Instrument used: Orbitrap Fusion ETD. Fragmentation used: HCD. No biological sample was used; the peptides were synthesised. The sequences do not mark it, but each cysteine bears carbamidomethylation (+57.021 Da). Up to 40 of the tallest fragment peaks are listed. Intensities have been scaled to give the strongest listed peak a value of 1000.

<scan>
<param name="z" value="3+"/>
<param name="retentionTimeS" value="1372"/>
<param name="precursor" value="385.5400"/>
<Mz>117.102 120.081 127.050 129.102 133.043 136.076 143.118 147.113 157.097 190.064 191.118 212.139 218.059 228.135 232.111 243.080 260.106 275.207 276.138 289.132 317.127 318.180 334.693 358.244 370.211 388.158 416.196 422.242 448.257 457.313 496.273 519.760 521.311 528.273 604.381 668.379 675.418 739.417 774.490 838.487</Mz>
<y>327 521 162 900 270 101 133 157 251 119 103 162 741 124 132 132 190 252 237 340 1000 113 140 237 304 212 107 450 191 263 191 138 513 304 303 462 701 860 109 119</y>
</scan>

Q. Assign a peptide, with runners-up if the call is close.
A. VCGVAFVM(+15.99)KK
Reliability: confident, 99%

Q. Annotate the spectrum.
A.
317.127	b3
129.102	y1-H2O
739.417	y6
218.059	int(CG)
675.418	y6-CH4SO
120.081	imm(F)
521.311	y4
668.379	y5
422.242	y3
289.132	a3
528.273	y9 2+
370.211	y6 2+
604.381	y5-CH4SO
133.043	imm(C(cam))
457.313	y4-CH4SO
275.207	y2
157.097	int(GV)
358.244	y3-CH4SO
276.138	int(M(+15.99)K)
388.158	int(CGVA)
448.257	y8 2+
496.273	y9-CH4SO 2+
260.106	b2
147.113	y1
334.693	y5 2+
519.760	y9-NH3 2+
232.111	a2
228.135	int(GVA)
190.064	int(CG-CO)
838.487	y7
318.180	int(VAF)
774.490	y7-CH4SO
416.196	b4

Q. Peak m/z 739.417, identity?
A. At m/z 739.417 the ion is y6, which denotes the last 6 residues (AFVMKK), charge 1+.